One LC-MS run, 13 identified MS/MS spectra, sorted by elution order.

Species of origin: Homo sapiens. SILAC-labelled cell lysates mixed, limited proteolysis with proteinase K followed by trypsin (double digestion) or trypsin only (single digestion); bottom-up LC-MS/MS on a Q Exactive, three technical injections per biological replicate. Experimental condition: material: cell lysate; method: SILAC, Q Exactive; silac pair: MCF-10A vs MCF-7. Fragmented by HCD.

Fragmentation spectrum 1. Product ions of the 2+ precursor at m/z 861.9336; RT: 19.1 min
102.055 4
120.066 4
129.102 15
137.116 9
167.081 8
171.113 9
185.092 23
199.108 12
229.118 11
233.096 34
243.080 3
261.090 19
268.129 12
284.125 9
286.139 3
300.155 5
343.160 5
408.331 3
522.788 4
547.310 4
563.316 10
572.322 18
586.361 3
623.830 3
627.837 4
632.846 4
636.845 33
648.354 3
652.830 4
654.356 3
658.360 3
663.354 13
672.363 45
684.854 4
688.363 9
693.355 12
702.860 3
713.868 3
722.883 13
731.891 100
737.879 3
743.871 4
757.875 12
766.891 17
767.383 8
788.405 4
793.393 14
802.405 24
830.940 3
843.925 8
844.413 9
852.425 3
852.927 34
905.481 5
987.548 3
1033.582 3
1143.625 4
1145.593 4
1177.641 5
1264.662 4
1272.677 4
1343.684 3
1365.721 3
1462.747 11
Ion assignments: [(120.066, "y1"), (547.310, "y5"), (648.354, "y6"), (905.481, "y8"), (1033.582, "y9"), (1177.641, "y11"), (1264.662, "y12"), (632.846, "y12(2+)"), (1365.721, "y13"), (1462.747, "y14"), (731.891, "y14(2+)"), (261.090, "b2"), (652.830, "b12(2+)"), (766.891, "b14(2+)"), (802.405, "b15(2+)"), (623.830, "y12-H2O(2+)"), (722.883, "y14-H2O(2+)"), (788.405, "y15-H2O(2+)"), (243.080, "b2-H2O"), (693.355, "b13-H2O(2+)"), (757.875, "b14-H2O(2+)"), (793.393, "b15-H2O(2+)"), (102.055, "a1"), (233.096, "a2"), (852.927, "parent-H2O(2+)"), (171.113, "int(PT-CO)"), (199.108, "int(PT)"), (229.118, "int(VE)"), (268.129, "int(PTS-H2O)"), (286.139, "int(PTS)"), (300.155, "int(VEA)"), (343.160, "int(PTSG)")]
Putative peptide: EMPTSGSKEKTKVEAT (0.99)
Molecular formula: C71H123N19O28S | Calculated mass: 1721.8506 Da | Share of listed intensity explained: 59% | Protein: Bifunctional glutamate/proline--tRNA ligase (EPRS1, P07814)

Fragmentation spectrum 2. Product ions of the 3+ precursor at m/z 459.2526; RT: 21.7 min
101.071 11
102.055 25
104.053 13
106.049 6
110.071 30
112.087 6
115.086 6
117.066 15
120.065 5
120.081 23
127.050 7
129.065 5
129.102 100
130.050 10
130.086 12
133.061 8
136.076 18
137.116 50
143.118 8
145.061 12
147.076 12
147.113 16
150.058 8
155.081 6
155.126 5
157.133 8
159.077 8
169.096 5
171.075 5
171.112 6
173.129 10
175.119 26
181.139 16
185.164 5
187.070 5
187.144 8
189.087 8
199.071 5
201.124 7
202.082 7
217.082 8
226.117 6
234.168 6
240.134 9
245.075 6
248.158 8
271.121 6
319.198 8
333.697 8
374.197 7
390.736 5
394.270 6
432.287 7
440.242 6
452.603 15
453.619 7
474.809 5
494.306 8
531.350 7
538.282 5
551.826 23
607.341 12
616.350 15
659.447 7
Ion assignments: [(147.113, "y1"), (248.158, "y2"), (319.198, "y3"), (432.287, "y4"), (531.350, "y5"), (659.447, "y6"), (394.270, "y7(2+)"), (494.306, "y9(2+)"), (551.826, "y10(2+)"), (616.350, "y11(2+)"), (440.242, "y12(3+)"), (145.061, "b2"), (129.102, "y1-H2O"), (130.086, "y1-NH3"), (607.341, "y11-H2O(2+)"), (127.050, "b2-H2O"), (117.066, "a2"), (102.055, "imm. E")]
Putative peptide: GSEDAEKKVLATK (0.99)
Molecular formula: C58H102N16O22 | Calculated mass: 1374.7355 Da | Share of listed intensity explained: 40% | Protein: Y-box-binding protein 3 (YBX3, P16989)

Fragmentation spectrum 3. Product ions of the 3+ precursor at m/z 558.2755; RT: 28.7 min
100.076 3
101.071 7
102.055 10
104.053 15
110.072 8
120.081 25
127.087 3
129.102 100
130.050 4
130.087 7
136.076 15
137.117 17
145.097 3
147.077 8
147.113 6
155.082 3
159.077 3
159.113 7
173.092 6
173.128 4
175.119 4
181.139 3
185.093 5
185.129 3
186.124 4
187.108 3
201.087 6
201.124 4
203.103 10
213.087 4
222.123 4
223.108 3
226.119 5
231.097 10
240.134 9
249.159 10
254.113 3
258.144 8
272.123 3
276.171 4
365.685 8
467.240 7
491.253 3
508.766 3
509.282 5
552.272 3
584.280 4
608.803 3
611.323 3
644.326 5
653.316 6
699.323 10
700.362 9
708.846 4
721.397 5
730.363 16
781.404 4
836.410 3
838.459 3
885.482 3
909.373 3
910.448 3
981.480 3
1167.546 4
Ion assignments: [(147.113, "y1"), (203.103, "y3(2+)"), (552.272, "y4"), (653.316, "y5"), (781.404, "y6"), (910.448, "y7"), (981.480, "y8"), (491.253, "y8(2+)"), (1167.546, "y10"), (584.280, "y10(2+)"), (276.171, "b2"), (699.323, "b12(2+)"), (129.102, "y1-H2O"), (130.087, "y1-NH3"), (258.144, "y2-H2O"), (102.055, "imm. E"), (120.081, "imm. F")]
Putative peptide: FKTEADAEKTFEEK (0.99)
Molecular formula: C74H113N17O27 | Calculated mass: 1671.7992 Da | Share of listed intensity explained: 44% | Protein: Nucleolin (NCL, P19338)

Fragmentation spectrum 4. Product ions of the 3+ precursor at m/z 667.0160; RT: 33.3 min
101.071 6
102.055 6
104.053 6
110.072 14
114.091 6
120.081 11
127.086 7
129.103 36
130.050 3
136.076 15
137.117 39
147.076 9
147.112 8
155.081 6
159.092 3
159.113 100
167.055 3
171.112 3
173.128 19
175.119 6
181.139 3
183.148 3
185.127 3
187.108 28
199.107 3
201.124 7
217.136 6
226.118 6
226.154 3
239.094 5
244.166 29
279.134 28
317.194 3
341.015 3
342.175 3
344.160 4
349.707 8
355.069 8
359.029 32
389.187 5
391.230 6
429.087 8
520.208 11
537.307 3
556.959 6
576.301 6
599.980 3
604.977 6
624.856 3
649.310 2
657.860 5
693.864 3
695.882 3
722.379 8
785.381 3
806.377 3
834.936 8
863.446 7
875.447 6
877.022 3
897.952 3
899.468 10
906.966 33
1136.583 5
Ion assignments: [(147.112, "y1"), (244.166, "y2"), (391.230, "y3"), (1136.583, "y11"), (693.864, "y13(2+)"), (722.379, "y14(2+)"), (834.936, "y16(2+)"), (906.966, "y18(2+)"), (604.977, "y18(3+)"), (187.108, "b2"), (863.446, "b9"), (129.103, "y1-H2O"), (226.154, "y2-H2O"), (897.952, "y18-H2O(2+)"), (159.113, "a2"), (127.086, "int(GP-CO)"), (155.081, "int(GP)"), (173.128, "int(VT-CO)"), (201.124, "int(VT)"), (226.118, "int(PQ)"), (101.071, "imm. Q"), (102.055, "imm. E"), (110.072, "imm. H"), (120.081, "imm. F")]
Putative peptide: SVSGPQGHLESGSGKVTFPK (0.90)
Molecular formula: C87H139N25O29 | Calculated mass: 1998.0171 Da | Share of listed intensity explained: 57% | Protein: Neuroblast differentiation-associated protein AHNAK (AHNAK, Q09666)

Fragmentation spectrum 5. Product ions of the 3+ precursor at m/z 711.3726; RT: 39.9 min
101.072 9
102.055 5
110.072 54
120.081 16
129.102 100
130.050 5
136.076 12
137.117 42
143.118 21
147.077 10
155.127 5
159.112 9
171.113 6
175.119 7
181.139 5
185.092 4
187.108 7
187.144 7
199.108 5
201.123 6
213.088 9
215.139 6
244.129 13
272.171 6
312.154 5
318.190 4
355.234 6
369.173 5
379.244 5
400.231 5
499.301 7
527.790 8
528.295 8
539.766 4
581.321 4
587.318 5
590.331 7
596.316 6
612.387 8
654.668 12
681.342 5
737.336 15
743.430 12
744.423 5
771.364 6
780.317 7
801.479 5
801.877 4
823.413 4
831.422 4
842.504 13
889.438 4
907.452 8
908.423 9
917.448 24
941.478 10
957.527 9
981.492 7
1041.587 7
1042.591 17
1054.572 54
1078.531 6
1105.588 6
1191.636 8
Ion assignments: [(175.119, "y1"), (272.171, "y2"), (400.231, "y3"), (499.301, "y4"), (612.387, "y5"), (743.430, "y6"), (842.504, "y7"), (957.527, "y8"), (1054.572, "y9"), (527.790, "y9(2+)"), (1191.636, "y10"), (596.316, "y10(2+)"), (831.422, "y14(2+)"), (917.448, "y16(2+)"), (981.492, "y17(2+)"), (654.668, "y17(3+)"), (171.113, "b2"), (941.478, "b9"), (1078.531, "b10"), (539.766, "b10(2+)"), (587.318, "y10-H2O(2+)"), (143.118, "a2"), (312.154, "int(PDV)"), (101.072, "imm. Q"), (102.055, "imm. E"), (110.072, "imm. H"), (528.295, "y9(2+) 13C")]
Putative peptide: GLKGDQENVHPDVMLVQPR (0.99)
Molecular formula: C91H150N28O29S | Calculated mass: 2131.0844 Da | Share of listed intensity explained: 45% | Protein: Importin subunit beta-1 (KPNB1, Q14974)

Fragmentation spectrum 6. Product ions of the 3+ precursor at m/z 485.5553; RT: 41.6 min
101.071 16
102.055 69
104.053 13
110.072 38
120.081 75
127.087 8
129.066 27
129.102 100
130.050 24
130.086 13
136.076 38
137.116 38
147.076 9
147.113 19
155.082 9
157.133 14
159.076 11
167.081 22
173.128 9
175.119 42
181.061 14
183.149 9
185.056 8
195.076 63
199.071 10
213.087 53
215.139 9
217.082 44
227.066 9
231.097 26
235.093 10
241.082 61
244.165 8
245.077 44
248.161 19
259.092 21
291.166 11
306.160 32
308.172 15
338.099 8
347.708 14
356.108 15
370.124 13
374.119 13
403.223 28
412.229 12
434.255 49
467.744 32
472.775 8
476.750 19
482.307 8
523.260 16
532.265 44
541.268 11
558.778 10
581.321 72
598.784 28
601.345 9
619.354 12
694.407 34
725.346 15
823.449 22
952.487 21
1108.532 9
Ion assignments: [(175.119, "y1"), (306.160, "y2"), (434.255, "y3"), (581.321, "y4"), (291.166, "y4(2+)"), (694.407, "y5"), (347.708, "y5(2+)"), (823.449, "y6"), (412.229, "y6(2+)"), (952.487, "y7"), (476.750, "y7(2+)"), (541.268, "y8(2+)"), (598.784, "y9(2+)"), (259.092, "b2"), (374.119, "b3"), (403.223, "y6-H2O(2+)"), (467.744, "y7-H2O(2+)"), (532.265, "y8-H2O(2+)"), (241.082, "b2-H2O"), (356.108, "b3-H2O"), (102.055, "a1"), (231.097, "a2"), (217.082, "int(ED-CO)"), (227.066, "int(ED-H2O)"), (245.077, "int(ED)"), (104.053, "imm. M"), (120.081, "imm. F")]
Putative peptide: EEDEEELFKMR (0.99)
Molecular formula: C61H95N15O24S | Calculated mass: 1453.6395 Da | Share of listed intensity explained: 54% | Protein: Ran-specific GTPase-activating protein (RANBP1, P43487)

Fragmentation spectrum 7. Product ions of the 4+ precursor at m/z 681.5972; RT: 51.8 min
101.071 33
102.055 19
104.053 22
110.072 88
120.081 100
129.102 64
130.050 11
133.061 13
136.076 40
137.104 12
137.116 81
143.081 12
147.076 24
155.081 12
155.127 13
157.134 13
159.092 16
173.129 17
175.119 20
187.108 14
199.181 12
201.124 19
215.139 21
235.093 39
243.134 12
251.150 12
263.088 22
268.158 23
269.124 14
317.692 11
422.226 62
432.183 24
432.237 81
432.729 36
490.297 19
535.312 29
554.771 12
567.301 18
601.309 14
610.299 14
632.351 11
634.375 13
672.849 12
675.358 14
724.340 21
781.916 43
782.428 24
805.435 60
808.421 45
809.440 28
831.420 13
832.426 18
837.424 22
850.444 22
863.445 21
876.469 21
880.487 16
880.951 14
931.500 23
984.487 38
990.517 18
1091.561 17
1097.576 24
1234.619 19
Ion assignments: [(175.119, "y1"), (610.299, "y5"), (724.340, "y6"), (837.424, "y7"), (984.487, "y8"), (1097.576, "y9"), (1234.619, "y10"), (808.421, "y14(2+)"), (422.226, "b3"), (535.312, "b4"), (268.158, "b4(2+)"), (634.375, "b5"), (317.692, "b5(2+)"), (863.445, "b7"), (554.771, "b9(2+)"), (269.124, "int(NPG)"), (632.351, "int(PGNLHL)"), (101.071, "imm. Q"), (104.053, "imm. M"), (110.072, "imm. H"), (120.081, "imm. F"), (136.076, "imm. Y")]
Putative peptide: RQHIVNDMNPGNLHLFINAYNSR (0.99)
Molecular formula: C118H183N39O34S | Calculated mass: 2722.3510 Da | Share of listed intensity explained: 41% | Protein: Protein NDRG1 (NDRG1, Q92597)

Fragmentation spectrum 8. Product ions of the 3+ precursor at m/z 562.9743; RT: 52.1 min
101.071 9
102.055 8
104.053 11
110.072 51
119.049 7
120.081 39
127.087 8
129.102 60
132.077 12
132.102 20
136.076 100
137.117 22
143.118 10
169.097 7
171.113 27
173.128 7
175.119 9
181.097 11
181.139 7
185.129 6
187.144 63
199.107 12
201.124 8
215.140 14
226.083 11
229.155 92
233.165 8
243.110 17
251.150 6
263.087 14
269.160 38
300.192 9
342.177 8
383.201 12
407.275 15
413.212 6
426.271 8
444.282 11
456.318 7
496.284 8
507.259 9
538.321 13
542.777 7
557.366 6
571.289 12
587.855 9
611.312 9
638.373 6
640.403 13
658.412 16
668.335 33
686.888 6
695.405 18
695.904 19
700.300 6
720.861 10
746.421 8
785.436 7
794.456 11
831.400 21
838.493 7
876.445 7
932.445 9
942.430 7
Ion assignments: [(132.102, "y1"), (269.160, "y2"), (383.201, "y3"), (496.284, "y4"), (611.312, "y5"), (668.335, "y6"), (831.400, "y7"), (932.445, "y8"), (215.140, "b2"), (456.318, "b4"), (557.366, "b5"), (658.412, "b6"), (251.150, "y2-H2O"), (640.403, "b6-H2O"), (838.493, "b8-H2O"), (187.144, "a2"), (171.113, "int(TP-CO)"), (181.097, "int(TP-H2O)"), (199.107, "int(TP)"), (444.282, "int(KLTT)"), (110.072, "imm. H"), (136.076, "imm. Y")]
Putative peptide: TLKLTTPTYGDLNHL (0.99)
Molecular formula: C76H123N19O24 | Calculated mass: 1685.8988 Da | Share of listed intensity explained: 46%

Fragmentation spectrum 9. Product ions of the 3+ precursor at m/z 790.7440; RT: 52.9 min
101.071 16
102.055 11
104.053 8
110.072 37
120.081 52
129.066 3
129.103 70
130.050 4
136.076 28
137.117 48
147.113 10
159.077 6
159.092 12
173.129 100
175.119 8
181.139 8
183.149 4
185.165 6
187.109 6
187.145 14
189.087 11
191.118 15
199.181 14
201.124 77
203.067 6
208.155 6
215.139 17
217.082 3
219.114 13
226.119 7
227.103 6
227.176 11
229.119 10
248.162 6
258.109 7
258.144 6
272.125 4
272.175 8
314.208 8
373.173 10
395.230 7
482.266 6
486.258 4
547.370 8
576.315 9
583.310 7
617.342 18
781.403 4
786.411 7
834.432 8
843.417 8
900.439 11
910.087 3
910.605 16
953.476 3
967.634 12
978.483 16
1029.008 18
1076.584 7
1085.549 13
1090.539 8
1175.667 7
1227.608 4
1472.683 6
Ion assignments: [(147.113, "y1"), (248.162, "y2"), (395.230, "y3"), (482.266, "y4"), (583.310, "y5"), (953.476, "y8"), (1090.539, "y9"), (1227.608, "y10"), (1472.683, "y12"), (900.439, "y15(2+)"), (978.483, "y17(2+)"), (1029.008, "y18(2+)"), (1085.549, "y19(2+)"), (201.124, "b2"), (314.208, "b3"), (129.103, "y1-H2O"), (173.129, "a2"), (159.077, "int(TG)"), (187.145, "int(IT-CO)"), (189.087, "int(TS)"), (215.139, "int(IT)"), (229.119, "int(DI)"), (258.109, "int(QE)"), (258.144, "int(TGV)"), (272.125, "int(GVD)"), (373.173, "int(TGVD)"), (101.071, "imm. Q"), (102.055, "imm. E"), (104.053, "imm. M"), (110.072, "imm. H"), (120.081, "imm. F")]
Putative peptide: TVITGVDIVMNHHLQETSFTK (0.99)
Molecular formula: C104H168N28O33S | Calculated mass: 2369.2049 Da | Share of listed intensity explained: 64% | Protein: Translationally-controlled tumor protein (TPT1, P13693)

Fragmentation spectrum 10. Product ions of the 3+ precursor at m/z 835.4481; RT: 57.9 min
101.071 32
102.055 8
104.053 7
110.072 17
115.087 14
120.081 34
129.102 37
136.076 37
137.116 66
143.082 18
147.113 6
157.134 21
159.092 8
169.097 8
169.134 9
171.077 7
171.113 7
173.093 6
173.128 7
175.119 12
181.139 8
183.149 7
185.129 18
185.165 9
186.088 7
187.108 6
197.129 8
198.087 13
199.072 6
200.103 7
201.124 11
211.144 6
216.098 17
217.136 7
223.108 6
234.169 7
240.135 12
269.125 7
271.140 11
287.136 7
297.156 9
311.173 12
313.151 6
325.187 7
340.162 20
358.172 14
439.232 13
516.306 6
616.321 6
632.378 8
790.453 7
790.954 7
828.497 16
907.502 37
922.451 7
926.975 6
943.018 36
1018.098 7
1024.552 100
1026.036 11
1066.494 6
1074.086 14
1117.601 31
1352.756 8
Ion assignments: [(175.119, "y1"), (632.378, "y6"), (828.497, "y8"), (1352.756, "y14"), (790.453, "y16(2+)"), (907.502, "y18(2+)"), (943.018, "y19(2+)"), (1024.552, "y20(2+)"), (1074.086, "y21(2+)"), (1117.601, "y22(2+)"), (143.082, "b2"), (271.140, "b3"), (358.172, "b4"), (340.162, "b4-H2O"), (439.232, "b5-H2O"), (616.321, "b12-H2O(2+)"), (115.087, "a2"), (157.134, "int(LA-CO)"), (169.097, "int(SV-H2O)"), (169.134, "int(PV-CO)"), (171.113, "int(LG)"), (173.128, "int(SL-CO)"), (183.149, "int(PL-CO)"), (185.129, "int(LA)"), (186.088, "int(AGG)"), (187.108, "int(SV)"), (197.129, "int(PV)"), (198.087, "int(QS-H2O)"), (200.103, "int(AQ)"), (201.124, "int(SL)"), (211.144, "int(PL)"), (216.098, "int(QS)"), (269.125, "int(AQS-H2O)"), (287.136, "int(AQS)"), (101.071, "imm. Q"), (102.055, "imm. E"), (120.081, "imm. F"), (136.076, "imm. Y"), (790.954, "y16(2+) 13C")]
Putative peptide: AAQSVYAFSARPLAGGEPVSLGSLR (0.90)
Molecular formula: C111H178N32O34 | Calculated mass: 2503.3183 Da | Share of listed intensity explained: 70% | Protein: Glutathione peroxidase 1 (GPX1, P07203)

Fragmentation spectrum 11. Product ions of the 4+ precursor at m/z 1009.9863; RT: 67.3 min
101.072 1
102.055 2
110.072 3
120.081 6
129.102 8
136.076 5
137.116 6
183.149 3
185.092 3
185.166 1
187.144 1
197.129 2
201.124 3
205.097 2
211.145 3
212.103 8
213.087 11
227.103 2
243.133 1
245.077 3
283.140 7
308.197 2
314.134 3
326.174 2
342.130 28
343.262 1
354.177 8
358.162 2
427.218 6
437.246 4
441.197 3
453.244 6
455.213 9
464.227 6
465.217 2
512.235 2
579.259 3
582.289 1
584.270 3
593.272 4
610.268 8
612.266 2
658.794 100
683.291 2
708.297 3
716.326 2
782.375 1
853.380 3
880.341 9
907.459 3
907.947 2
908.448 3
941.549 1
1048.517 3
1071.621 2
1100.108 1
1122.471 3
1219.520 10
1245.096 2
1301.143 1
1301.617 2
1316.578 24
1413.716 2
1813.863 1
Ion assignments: [(464.227, "y4"), (579.259, "y5"), (708.297, "y6"), (880.341, "y8"), (1122.471, "y10"), (1219.520, "y11"), (610.268, "y11(2+)"), (1316.578, "y12"), (658.794, "y12(2+)"), (941.549, "b9"), (1413.716, "b13"), (1813.863, "b17"), (907.459, "b17(2+)"), (1048.517, "b20(2+)"), (183.149, "int(IP-CO)"), (185.092, "int(PD-CO)"), (197.129, "int(VP)"), (211.145, "int(IP)"), (212.103, "int(PN)"), (213.087, "int(PD)"), (227.103, "int(EP)"), (243.133, "int(EI)"), (245.077, "int(DE)"), (283.140, "int(PNA)"), (308.197, "int(IPP)"), (342.130, "int(PDE)"), (354.177, "int(PNAA)"), (358.162, "int(IDE)"), (441.197, "int(VPDE)"), (453.244, "int(PNAAV)"), (455.213, "int(PDEI)"), (512.235, "int(PLEGD)"), (102.055, "imm. E")]
Putative peptide: MIKLGLGIDEDEVAAEEPNAAVPDEIPPLEGDEDASRM with an M+1 precursor (0.90)
Molecular formula: C171H275N43O65S2 | Calculated mass: 4034.8977 Da | Share of listed intensity explained: 77% | Protein: Heat shock protein HSP 90-beta (HSP90AB1, P08238)

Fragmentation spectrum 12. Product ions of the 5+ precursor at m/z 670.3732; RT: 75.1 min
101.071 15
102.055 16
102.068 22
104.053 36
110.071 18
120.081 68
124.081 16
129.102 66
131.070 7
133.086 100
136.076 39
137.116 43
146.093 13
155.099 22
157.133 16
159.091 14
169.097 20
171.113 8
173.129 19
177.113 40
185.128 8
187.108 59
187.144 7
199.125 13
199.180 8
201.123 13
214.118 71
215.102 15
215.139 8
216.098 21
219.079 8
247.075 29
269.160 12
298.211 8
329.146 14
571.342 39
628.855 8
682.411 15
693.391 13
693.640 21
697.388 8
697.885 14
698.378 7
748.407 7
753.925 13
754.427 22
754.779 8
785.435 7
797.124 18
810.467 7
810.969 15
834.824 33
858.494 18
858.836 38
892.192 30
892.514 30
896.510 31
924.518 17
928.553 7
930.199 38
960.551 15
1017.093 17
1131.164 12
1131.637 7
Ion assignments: [(571.342, "y11(2+)"), (628.855, "y12(2+)"), (697.388, "y13(2+)"), (753.925, "y14(2+)"), (810.467, "y15(2+)"), (896.510, "y17(2+)"), (960.551, "y18(2+)"), (1017.093, "y19(2+)"), (1131.164, "y21(2+)"), (754.427, "y21(3+)"), (797.124, "y22(3+)"), (834.824, "y23(3+)"), (858.494, "y24(3+)"), (892.192, "y25(3+)"), (930.199, "y26(3+)"), (214.118, "b3"), (129.102, "y1-H2O"), (201.123, "y2-NH3"), (298.211, "int(ALI)"), (329.146, "int(DVN)"), (101.071, "imm. Q"), (102.055, "imm. E"), (104.053, "imm. M"), (110.071, "imm. H"), (697.885, "y13(2+) 13C"), (810.969, "y15(2+) 13C"), (858.836, "y24(3+) 13C")]
Putative peptide: GGVMDVNTALQEVLKTALIHDGLARGIREAAK with an M+1 precursor (0.85)
Molecular formula: C144H248N44O45S | Calculated mass: 3345.8191 Da | Share of listed intensity explained: 45% | Protein: Small ribosomal subunit protein eS12 (RPS12, P25398)

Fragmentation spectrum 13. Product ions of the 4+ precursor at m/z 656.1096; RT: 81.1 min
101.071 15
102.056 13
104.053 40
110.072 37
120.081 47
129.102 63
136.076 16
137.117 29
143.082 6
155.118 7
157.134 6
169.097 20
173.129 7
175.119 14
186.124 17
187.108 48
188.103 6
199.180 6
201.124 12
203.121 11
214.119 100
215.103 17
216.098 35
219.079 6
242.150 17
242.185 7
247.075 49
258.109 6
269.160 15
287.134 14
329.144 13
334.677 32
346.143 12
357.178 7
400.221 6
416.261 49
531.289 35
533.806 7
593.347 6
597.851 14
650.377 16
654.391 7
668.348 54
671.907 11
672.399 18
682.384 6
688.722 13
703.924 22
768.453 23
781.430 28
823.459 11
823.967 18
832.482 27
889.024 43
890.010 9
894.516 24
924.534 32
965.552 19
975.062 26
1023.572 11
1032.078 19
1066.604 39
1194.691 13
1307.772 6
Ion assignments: [(175.119, "y1"), (416.261, "y4"), (531.289, "y5"), (668.348, "y6"), (334.677, "y6(2+)"), (781.430, "y7"), (894.516, "y8"), (965.552, "y9"), (1066.604, "y10"), (533.806, "y10(2+)"), (1194.691, "y11"), (597.851, "y11(2+)"), (1307.772, "y12"), (654.391, "y12(2+)"), (703.924, "y13(2+)"), (768.453, "y14(2+)"), (832.482, "y15(2+)"), (889.024, "y16(2+)"), (924.534, "y17(2+)"), (975.062, "y18(2+)"), (650.377, "y18(3+)"), (1032.078, "y19(2+)"), (214.119, "b3"), (823.967, "y15-NH3(2+)"), (1023.572, "y19-NH3(2+)"), (186.124, "a3"), (187.108, "int(DV-CO)"), (188.103, "int(NT-CO)"), (215.103, "int(DV)"), (216.098, "int(NT)"), (219.079, "int(MD-CO)"), (242.150, "int(LQ)"), (242.185, "int(LK)"), (247.075, "int(MD)"), (258.109, "int(QE)"), (287.134, "int(NTA)"), (329.144, "int(DVN)"), (346.143, "int(VMD)"), (357.178, "int(QEV)"), (400.221, "int(NTAL)"), (101.071, "imm. Q"), (102.056, "imm. E"), (104.053, "imm. M"), (110.072, "imm. H")]
Putative peptide: GGVMDVNTALQEVLKTALIHDGLAR (0.99)
Molecular formula: C113H193N33O36S | Calculated mass: 2620.4007 Da | Share of listed intensity explained: 77% | Protein: Small ribosomal subunit protein eS12 (RPS12, P25398)